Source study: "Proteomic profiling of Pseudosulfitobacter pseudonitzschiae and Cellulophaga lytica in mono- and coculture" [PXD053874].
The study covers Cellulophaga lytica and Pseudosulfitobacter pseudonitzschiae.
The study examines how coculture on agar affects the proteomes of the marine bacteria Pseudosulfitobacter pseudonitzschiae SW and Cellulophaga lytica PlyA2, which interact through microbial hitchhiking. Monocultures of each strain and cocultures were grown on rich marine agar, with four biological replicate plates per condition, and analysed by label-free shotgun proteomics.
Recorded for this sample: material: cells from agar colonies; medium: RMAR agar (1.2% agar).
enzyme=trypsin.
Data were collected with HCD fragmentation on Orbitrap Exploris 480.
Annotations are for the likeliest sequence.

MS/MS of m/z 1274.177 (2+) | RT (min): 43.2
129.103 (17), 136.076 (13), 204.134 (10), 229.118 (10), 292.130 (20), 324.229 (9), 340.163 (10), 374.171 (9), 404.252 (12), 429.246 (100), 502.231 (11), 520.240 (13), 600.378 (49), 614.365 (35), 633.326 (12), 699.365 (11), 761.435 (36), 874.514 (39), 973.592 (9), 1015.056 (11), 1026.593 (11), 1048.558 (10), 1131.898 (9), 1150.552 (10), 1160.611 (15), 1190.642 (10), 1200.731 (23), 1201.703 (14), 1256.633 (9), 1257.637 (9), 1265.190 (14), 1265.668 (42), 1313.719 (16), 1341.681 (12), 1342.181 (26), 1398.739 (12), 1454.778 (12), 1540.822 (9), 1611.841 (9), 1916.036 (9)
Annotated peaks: 129.103 [y1-H2O] | 136.076 [imm(Y)] | 204.134 [y2] | 229.118 [b2] | 292.130 [int(YQ)] | 374.171 [b3-H2O] | 429.246 [y5] | 502.231 [b4-H2O] | 520.240 [b4] | 614.365 [y7] | 633.326 [b5] | 761.435 [y8] | 874.514 [y9] | 973.592 [y10] | 1200.731 [y12] | 1265.190 [precursor-H2O²⁺] | 1265.668 [precursor-NH3²⁺]
Shortlist:
  EVYQLNQNNMINLVLFGKPGAGK | 90%
Formula: C114H183N31O33S | Calculated monoisotopic mass: 2546.3315 Da | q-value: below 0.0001 | From protein: Adenylate kinase (adk, F0REF9) | Species: Cellulophaga lytica